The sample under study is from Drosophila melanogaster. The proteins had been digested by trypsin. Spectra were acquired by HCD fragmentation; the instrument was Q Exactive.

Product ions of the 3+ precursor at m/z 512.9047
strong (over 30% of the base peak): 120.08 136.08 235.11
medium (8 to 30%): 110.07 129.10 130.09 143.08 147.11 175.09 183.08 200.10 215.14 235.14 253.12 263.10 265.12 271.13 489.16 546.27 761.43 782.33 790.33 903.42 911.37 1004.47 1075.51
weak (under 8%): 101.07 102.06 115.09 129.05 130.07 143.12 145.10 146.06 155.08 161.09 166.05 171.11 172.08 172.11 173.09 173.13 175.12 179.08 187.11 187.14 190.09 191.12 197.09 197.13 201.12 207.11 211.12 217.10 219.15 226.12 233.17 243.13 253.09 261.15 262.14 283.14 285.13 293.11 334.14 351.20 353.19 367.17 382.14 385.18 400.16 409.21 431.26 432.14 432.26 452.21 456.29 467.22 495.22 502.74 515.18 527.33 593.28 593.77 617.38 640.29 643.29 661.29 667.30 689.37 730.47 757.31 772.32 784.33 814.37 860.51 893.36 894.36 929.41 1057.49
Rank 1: DFAQATLEDHFDK
Est. probability: 99%
Elemental formula: C68H97N17O24 | Error: +2.0 ppm | Matched intensity: 41% | Bond coverage: 11 of 12 | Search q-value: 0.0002 | Species: Drosophila melanogaster | Observed mass: 1535.692 Da | Residues whose order the peaks leave open: D1-F2
Peak identities: [(147.11, "y1 +K"), (262.14, "y2 +D"), (409.21, "y3 +F"), (546.27, "y4 +H"), (661.29, "y5 +D"), (790.33, "y6 +E"), (903.42, "y7 +L"), (452.21, "y7++"), (1004.47, "y8 +T"), (502.74, "y8++"), (1075.51, "y9 +A"), (263.10, "b2 +DF"), (334.14, "b3 +A"), (129.10, "y1-H2O"), (130.09, "y1-NH3"), (643.29, "y5-H2O"), (772.32, "y6-H2O"), (1057.49, "y9-H2O"), (593.28, "y10-H2O++"), (593.77, "y10-NH3++"), (235.11, "a2"), (382.14, "int. EDH"), (400.16, "int. DHF"), (495.22, "int. LEDH"), (101.07, "imm Q"), (102.06, "imm E"), (110.07, "imm H"), (120.08, "imm F")]